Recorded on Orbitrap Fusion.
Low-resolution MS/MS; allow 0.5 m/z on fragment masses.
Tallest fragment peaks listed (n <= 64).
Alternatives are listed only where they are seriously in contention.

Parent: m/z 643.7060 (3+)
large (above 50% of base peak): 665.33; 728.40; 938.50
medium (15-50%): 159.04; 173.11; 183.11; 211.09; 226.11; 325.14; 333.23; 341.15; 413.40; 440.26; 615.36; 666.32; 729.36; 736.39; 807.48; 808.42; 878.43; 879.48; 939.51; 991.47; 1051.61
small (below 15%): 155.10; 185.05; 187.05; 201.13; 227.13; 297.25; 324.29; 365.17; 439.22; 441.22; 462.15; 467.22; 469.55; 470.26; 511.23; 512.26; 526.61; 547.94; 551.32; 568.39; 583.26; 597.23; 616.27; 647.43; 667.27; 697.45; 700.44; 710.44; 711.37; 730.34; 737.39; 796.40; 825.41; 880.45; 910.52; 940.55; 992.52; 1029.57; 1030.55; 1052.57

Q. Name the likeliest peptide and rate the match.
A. K[Label:13C(6)15N(2)]DYSLLPLLAAAPQVGEK[Label:13C(6)15N(2)] (confidence 0.99)

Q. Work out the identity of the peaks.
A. 155.10: y1; 333.23: y6^2; 341.15: y3; 365.17: b6^2; 413.40: b7^2; 440.26: y4; 441.22: y4 isotope; 470.26: b8^2; 526.61: b9^2; 551.32: y5-NH3; 568.39: y5; 597.23: b11^2 or b5-H2O; 615.36: b5; 616.27: b5 isotope; 665.33: y6; 666.32: y6 isotope; 700.44: a6; 710.44: b6-H2O; 728.40: b6; 729.36: b6 isotope; 736.39: y7; 737.39: y7 isotope; 807.48: y8; 825.41: b7; 878.43: y9; 879.48: y9 isotope; 910.52: a8; 938.50: b8; 939.51: b8 isotope; 991.47: y10; 992.52: y10 isotope; 1051.61: b9; 1052.57: b9 isotope

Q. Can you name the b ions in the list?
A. b5, b6, b7, b8 and b9.

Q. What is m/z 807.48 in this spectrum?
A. m/z 807.48: y8, the last 8 residues (AAPQVGEK), charge 1+.